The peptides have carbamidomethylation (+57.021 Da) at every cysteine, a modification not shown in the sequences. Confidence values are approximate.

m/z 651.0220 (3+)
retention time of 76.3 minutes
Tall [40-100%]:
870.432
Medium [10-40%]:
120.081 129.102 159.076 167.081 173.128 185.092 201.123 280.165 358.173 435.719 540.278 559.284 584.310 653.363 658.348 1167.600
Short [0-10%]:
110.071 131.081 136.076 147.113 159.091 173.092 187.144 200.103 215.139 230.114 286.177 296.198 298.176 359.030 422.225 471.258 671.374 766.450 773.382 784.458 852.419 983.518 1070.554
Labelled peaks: 147.113 (y1 +K) | 422.225 (y4 +SST) | 559.284 (y5 +H) | 658.348 (y6 +V) | 773.382 (y7 +D) | 870.432 (y8 +P) | 435.719 (y8^2+) | 983.518 (y9 +I) | 1070.554 (y10 +S) | 1167.600 (y11 +P) | 584.310 (y11^2+) | 159.076 (b2 +TG) | 230.114 (b3 +A) | 358.173 (b4 +Q) | 471.258 (b5 +L) | 671.374 (b7 +SL) | 784.458 (b8 +I) | 129.102 (y1-H2O) | 852.419 (y8-H2O) | 540.278 (b6-H2O) | 653.363 (b7-H2O) | 766.450 (b8-H2O) | 131.081 (a2) | 167.081 (int PS-H2O) | 173.128 (int LS-CO) | 185.092 (int PS) | 200.103 (int AQ) | 201.123 (int LS) | 280.165 (int IPS-H2O) | 298.176 (int IPS) | 110.071 (H immonium)
Putative peptide: TGAQLSLIPSIPDVHSSTK
Assignment confidence: near certain
Runners-up: n/a
Elemental formula: C85H143N23O29
Calculated monoisotopic mass: 1950.0422 Da
Error: +1.0 ppm
Matched intensity: 86%
Bonds covered: 14 of 18
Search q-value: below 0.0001
Protein: Uncharacterized protein (LOC101245036, A0A3Q7J964)
Position in protein: 182-200
Neutral mass: 1950.044 Da

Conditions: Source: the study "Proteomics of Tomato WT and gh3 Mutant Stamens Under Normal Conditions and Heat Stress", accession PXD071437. The biological material was derived from Solanum lycopersicum. Proteomes of tomato Micro-Tom wild type and gh3 mutant stamens are compared. Stamens from 10 mm buds were sampled under normal conditions and after 5 days of heat stress. The design tests genotype and heat effects. Experimental condition: strain: Micro-Tom; material: stamens from 10 mm floral buds. The proteins were cleaved with trypsin. The instrument used was Q Exactive.